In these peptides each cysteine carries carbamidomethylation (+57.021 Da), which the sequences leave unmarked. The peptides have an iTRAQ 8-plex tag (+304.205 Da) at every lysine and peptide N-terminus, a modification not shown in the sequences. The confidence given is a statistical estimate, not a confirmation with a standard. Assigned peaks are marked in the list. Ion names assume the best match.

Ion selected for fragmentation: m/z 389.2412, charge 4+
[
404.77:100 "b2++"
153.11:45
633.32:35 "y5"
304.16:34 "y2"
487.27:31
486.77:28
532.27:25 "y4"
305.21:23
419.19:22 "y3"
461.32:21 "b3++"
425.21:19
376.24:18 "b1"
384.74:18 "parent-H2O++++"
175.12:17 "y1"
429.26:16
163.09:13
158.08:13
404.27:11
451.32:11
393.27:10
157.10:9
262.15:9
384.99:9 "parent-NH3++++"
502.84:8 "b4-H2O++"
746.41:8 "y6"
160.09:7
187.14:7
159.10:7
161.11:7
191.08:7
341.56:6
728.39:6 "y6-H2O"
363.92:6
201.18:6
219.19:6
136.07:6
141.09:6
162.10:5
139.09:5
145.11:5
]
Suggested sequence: AKLTLDER
Confidence in the match: high, 99%
Mods: only the fixed ones
Theoretical neutral mass: 1552.9398 Da
Matched intensity: 50%
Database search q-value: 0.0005
Protein match: Large ribosomal subunit protein uL18 C-terminal eukaryotes domain-containing protein (PTTT1_LOCUS2792, A0A8J9RYD6)
Protein positions: 277-284
Taxon: Phaeodactylum tricornutum
Neutral mass: 1552.936 Da
Residues the ladder does not order: none

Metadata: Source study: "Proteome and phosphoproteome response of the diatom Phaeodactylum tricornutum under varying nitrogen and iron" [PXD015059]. The origin of the sample is Phaeodactylum tricornutum. Sample details: material: cells. Proteins were subjected to digestion with trypsin. The instrument used was LTQ Orbitrap Velos.